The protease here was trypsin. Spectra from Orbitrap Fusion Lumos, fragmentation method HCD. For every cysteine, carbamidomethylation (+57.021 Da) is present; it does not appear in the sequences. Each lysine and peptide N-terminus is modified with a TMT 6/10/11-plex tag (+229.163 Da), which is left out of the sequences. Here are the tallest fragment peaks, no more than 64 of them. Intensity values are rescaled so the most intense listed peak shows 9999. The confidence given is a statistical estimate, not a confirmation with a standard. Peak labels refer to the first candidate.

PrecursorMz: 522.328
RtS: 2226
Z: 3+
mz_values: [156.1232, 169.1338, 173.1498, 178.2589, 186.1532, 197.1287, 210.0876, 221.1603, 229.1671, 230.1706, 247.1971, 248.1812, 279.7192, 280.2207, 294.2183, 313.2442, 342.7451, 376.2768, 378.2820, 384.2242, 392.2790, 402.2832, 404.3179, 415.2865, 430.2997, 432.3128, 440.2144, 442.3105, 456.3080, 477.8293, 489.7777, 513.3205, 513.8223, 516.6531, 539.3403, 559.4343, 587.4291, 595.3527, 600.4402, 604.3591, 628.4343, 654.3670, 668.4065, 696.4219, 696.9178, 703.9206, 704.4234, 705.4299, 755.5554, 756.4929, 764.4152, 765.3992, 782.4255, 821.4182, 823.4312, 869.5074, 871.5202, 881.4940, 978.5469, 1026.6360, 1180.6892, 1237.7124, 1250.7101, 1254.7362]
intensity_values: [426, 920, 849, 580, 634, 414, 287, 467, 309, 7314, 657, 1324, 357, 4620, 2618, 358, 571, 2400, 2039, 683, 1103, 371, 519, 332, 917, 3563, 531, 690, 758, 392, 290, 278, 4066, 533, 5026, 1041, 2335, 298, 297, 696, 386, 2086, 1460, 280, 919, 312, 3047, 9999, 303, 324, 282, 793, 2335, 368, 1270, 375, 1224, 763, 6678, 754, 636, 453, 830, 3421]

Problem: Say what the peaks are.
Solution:
whole tag: 230.1706
b1++: 294.2183
b2++: 342.7451
y1: 376.2768
b3++: 392.2790
internal PVQD: 440.2144
b4++: 456.3080
y6++: 489.7777
b5++: 513.8223
prec-NH3+++: 516.6531
y2: 539.3403
a1: 559.4343
b1: 587.4291
b6++: 595.3527
y3: 654.3670
a3: 755.5554
y4-H2O: 764.4152
y4-NH3: 765.3992
y4: 782.4255
y5: 881.4940
y6: 978.5469
b5: 1026.6360

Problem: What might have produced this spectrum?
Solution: KPVQDYK [firm]